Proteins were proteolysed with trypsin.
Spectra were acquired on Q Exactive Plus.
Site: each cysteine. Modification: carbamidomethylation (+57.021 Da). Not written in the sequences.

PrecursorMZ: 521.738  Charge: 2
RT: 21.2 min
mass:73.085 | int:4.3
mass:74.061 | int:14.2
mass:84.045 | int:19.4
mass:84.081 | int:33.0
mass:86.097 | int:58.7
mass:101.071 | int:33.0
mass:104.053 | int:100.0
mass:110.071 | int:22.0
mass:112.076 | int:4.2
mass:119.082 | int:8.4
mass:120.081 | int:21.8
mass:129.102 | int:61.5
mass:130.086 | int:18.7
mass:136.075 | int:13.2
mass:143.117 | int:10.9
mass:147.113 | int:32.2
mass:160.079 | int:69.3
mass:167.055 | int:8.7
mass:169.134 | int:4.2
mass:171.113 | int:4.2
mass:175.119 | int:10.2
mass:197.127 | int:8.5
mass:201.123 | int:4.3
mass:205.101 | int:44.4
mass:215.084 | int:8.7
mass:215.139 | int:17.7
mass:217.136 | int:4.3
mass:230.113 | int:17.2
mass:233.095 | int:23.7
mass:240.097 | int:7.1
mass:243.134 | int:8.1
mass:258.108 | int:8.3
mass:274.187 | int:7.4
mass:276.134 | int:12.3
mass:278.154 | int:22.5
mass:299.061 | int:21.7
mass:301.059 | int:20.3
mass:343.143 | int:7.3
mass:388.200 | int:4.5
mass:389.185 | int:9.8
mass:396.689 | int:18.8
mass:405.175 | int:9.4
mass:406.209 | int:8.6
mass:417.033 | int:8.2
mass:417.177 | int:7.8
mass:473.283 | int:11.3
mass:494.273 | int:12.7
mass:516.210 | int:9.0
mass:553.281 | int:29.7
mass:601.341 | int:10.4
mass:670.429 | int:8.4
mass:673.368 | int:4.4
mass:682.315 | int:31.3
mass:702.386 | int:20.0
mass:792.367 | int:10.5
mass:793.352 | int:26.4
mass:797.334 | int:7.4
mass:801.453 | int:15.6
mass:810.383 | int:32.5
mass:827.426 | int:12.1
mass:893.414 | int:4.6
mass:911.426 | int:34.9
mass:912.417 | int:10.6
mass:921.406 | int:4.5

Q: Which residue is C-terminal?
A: Residue: lysine (K).

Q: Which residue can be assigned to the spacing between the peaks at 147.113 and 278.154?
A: gap=131.041; residue=methionine (M); residue mass=131.040

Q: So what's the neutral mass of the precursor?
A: 1041.461 Da, i.e. (m/z − 1.00728) × 2.

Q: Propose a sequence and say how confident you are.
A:
1) MTQEFQMK - 99%

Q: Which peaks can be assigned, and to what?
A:
74.061  Imm-T
84.045  Imm-E-H2O
84.081  Imm-K-NH3
101.071  Imm-Q
104.053  Imm-M
120.081  Imm-F
129.102  y1-H2O
130.086  y1-NH3
147.113  y1
205.101  a2
215.084  b2-H2O
230.113  int. TQ
233.095  b2
240.097  int. QE-H2O
258.108  int. QE
276.134  int. FQ
278.154  y2
343.143  b3-H2O
388.200  y3-H2O
389.185  y3-NH3
396.689  y6-H2O++
405.175  int. QEF
406.209  y3
553.281  y4
682.315  y5
792.367  y6-H2O
793.352  y6-NH3
810.383  y6
893.414  y7-H2O
911.426  y7

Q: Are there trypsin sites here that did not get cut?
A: Zero missed sites.